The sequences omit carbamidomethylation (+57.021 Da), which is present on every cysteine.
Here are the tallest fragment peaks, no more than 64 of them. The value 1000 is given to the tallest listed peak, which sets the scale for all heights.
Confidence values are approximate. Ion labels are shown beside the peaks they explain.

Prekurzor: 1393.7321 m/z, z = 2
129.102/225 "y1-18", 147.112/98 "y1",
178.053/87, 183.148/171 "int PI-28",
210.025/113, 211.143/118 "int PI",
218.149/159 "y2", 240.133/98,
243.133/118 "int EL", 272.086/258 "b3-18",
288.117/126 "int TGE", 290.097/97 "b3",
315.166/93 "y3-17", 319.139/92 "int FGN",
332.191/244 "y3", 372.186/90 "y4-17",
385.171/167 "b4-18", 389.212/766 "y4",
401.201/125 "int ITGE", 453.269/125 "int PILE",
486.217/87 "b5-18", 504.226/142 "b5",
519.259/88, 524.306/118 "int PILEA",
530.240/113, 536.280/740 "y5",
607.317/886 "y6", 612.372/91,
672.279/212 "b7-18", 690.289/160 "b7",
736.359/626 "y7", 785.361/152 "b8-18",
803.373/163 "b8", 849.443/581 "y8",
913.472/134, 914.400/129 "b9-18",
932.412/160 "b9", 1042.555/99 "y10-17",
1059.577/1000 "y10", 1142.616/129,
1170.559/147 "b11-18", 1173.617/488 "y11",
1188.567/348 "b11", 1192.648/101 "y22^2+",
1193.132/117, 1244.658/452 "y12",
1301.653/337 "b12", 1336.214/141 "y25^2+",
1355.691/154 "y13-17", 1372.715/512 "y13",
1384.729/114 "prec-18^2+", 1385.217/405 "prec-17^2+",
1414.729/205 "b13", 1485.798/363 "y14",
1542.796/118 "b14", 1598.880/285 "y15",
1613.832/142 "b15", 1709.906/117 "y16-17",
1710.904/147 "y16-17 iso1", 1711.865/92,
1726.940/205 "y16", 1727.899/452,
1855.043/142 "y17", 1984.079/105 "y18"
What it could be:
1) DSSITGELEKQLLQANPILEAFGNAK - 0.99
Formula: C122H200N32O42 | Calculated mass: 2785.4498 Da | Matched intensity: 90% | Precursor neutral mass: 2785.450 Da | Order taken from the database: G6-E7, P17-I18

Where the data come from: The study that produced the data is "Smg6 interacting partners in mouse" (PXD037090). Taxon: Mus musculus. The sample: material: testis lysate; treatment: immunoprecipitation with anti-SMG7. Cleaved with trypsin. Recorded with HCD fragmentation (instrument: LTQ Orbitrap Elite).